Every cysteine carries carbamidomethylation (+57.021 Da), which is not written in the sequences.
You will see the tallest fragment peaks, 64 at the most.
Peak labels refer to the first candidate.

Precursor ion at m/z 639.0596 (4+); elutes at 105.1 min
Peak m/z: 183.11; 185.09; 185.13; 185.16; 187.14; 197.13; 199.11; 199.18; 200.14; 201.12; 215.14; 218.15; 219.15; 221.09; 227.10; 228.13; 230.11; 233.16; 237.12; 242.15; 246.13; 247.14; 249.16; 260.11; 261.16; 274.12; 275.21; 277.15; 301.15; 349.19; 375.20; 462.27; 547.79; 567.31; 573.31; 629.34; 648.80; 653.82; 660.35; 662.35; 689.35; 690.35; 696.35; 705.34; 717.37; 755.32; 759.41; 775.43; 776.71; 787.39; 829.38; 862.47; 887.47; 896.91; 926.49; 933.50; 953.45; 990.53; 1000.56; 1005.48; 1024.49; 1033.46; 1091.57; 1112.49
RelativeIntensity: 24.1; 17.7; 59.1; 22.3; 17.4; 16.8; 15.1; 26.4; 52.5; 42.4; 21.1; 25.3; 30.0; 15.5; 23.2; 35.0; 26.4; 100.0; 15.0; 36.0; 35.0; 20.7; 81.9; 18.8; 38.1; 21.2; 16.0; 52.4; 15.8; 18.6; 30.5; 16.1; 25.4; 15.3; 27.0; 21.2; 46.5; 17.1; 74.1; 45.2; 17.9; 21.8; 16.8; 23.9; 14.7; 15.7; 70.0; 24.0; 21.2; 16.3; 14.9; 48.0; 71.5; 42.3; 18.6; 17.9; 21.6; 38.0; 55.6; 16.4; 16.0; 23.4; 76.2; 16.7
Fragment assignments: 275.21: y2, 567.31: y4, 696.35: y5, 1024.49: y8, 896.91: y14(2+), 953.45: y15(2+), 1033.46: y16(2+), 261.16: b2, 375.20: b3, 233.16: a2
Interpretation: FLNLCICQETHLDNVEEYKK (confidence 90%)
Chemical formula: C111H173N29O36S2
Theoretical neutral mass: 2552.2039 Da
Intensity explained: 16%
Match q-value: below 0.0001
Organism: Sparus aurata

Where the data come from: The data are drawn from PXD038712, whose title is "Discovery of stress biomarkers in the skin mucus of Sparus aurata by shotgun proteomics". Sample species: Sparus aurata. Conditions of this sample: material: skin mucus; treatment: hypoxia. The peptides come from proteins digested with trypsin. MS/MS acquired on Q Exactive.